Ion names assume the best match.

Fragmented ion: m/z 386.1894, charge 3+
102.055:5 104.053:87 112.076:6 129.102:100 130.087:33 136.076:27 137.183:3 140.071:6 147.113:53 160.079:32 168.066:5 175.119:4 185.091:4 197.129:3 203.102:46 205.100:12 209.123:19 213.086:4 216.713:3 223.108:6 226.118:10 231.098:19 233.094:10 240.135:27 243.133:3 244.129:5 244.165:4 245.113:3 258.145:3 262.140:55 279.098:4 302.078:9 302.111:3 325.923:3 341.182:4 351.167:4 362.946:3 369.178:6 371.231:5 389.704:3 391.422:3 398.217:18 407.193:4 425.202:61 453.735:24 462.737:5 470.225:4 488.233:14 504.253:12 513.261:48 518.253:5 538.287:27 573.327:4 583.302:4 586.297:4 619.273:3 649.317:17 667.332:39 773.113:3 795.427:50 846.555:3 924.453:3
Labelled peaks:
mz,ion
129.102,y1-H2O
104.053,Imm-M
425.202,y3
262.140,y2
147.113,y1
795.427,y6
513.261,y8²⁺
203.102,int(TE-CO)
667.332,y5
130.087,y1-NH3
538.287,y4
240.135,int(EK-H2O)
136.076,Imm-Y
453.735,y7-H2O²⁺
231.098,int(TE)
398.217,y6²⁺
649.317,y5-H2O
488.233,int(TEKE)
205.100,a2
504.253,y8-H2O²⁺
233.094,b2
102.055,Imm-E
244.129,y2-H2O
371.231,int(KEI)
462.737,y7²⁺
213.086,int(TE-H2O)
279.098,int(YD)
407.193,y3-H2O
245.113,y2-NH3
243.133,int(EI)
619.273,b5
389.704,y6-NH3²⁺
258.145,int(EK)
924.453,y7
Rank 1: MTEKEIYDK
P(correct): 0.99
Chemical formula: C50H81N11O18S
Theoretical neutral mass: 1155.5482 Da
Precursor error: -1.6 ppm
Intensity explained: 83%
Protein: Acyl carrier protein (acpP, A0A3Q8CM62)
Position in protein: 1-9
Protein's organism: Liquorilactobacillus hordei
Measured neutral mass: 1155.546 Da
Residues the ladder does not order: none

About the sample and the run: Sample conditions: organism: Liquorilactobacillus hordei; strain: TMW 1.1822; material: whole culture cells; treatment: none (single culture); time: 10 hour; medium: water kefir medium. Proteolytic enzyme: trypsin. These are HCD spectra acquired on Q Exactive HF.